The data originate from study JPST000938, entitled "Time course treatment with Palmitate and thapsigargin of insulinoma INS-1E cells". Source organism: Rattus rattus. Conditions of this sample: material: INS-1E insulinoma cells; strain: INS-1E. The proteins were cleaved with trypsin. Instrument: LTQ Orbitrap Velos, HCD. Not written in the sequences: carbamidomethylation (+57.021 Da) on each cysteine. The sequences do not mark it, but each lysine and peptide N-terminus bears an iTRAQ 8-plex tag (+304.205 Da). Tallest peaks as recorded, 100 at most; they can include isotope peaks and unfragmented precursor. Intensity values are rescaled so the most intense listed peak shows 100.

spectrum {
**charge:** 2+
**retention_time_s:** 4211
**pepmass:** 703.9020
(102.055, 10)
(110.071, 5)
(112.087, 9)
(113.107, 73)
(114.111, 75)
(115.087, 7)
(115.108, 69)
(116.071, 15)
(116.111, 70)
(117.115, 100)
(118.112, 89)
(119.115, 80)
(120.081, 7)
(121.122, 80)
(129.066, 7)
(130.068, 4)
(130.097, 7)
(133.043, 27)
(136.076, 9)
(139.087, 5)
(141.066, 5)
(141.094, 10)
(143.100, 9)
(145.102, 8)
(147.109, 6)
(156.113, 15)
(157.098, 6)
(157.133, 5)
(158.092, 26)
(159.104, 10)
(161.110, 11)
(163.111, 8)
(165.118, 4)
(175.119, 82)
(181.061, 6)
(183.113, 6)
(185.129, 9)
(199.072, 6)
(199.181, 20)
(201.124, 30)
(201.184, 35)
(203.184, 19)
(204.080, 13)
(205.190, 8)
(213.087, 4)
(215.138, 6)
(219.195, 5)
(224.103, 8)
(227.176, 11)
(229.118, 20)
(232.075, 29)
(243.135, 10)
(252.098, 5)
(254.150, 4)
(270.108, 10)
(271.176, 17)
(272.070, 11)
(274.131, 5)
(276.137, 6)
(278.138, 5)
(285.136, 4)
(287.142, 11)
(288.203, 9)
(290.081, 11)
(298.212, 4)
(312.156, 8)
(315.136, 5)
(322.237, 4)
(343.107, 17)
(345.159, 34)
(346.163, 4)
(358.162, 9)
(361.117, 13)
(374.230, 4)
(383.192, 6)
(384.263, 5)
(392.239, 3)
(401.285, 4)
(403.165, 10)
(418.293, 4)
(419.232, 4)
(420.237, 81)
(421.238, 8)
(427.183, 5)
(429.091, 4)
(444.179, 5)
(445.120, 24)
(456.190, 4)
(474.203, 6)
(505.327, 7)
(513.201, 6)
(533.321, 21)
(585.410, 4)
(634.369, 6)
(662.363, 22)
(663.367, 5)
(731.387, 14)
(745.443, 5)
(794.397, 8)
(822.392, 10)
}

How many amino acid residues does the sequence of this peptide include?
9 residues long.

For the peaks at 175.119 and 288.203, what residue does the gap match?
Gap 113.084: leucine or isoleucine (L/I), residue mass 113.084.

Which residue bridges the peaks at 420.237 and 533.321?
Between the peaks lies a gap of 113.084, matching leucine or isoleucine (L/I), for which the residue mass is 113.084.

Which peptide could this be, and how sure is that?
#1 DLECALLLR (0.99)

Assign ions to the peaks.
imm(E)	102.055
imm(R-NH3)	112.087
reporter	113.107
reporter	114.111
reporter	115.108
reporter	116.111
reporter	117.115
reporter	118.112
reporter	119.115
reporter	121.122
imm(C(cam))	133.043
y1-NH3	158.092
y1	175.119
y2-NH3	271.176
y2	288.203
internal ALL	298.212
internal ECA-H2O	343.107
internal CAL	345.159
internal CAL isotope	346.163
internal ECA	361.117
y3-NH3	384.263
a1	392.239
y3	401.285
internal LEC	403.165
b1	420.237
b1 isotope	421.238
internal LECA	474.203
a2	505.327
b2	533.321
y5	585.410
a3	634.369
b3	662.363
b3 isotope	663.367
y6	745.443
a4	794.397
b4	822.392

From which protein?
Serine/threonine-protein kinase TAO2 (Taok2, Q9JLS3, Rattus norvegicus), residues 676 to 684.

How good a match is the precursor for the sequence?
Using the theoretical m/z of 703.9026, one obtains an error of -0.8 ppm.

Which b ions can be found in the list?
b1, b2, b3 and b4.